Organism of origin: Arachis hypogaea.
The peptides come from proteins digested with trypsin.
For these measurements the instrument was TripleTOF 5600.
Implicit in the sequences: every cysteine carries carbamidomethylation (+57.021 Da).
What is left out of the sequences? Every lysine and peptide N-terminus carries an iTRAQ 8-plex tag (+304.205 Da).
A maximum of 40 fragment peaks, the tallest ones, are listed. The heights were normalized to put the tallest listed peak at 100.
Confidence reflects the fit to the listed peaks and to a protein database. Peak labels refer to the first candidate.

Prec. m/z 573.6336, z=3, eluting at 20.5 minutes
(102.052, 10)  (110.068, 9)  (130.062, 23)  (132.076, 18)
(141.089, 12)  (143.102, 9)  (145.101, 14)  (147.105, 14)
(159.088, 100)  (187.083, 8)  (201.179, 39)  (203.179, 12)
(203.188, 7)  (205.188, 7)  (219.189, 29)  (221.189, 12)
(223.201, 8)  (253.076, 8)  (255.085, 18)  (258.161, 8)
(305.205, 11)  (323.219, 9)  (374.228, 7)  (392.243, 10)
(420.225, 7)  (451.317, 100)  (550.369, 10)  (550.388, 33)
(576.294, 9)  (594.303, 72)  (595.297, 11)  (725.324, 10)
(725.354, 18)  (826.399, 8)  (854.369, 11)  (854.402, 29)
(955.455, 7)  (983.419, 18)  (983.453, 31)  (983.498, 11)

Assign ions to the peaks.
- 451.317: y1
- 550.388: y2
- 392.243: b1
- 594.303: b3
- 725.354: b4
- 854.402: b5
- 983.419: b6
- 576.294: b3-18

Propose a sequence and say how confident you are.
  SSDMEEWVK [0.99]

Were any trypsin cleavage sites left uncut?
Missed sites: 0.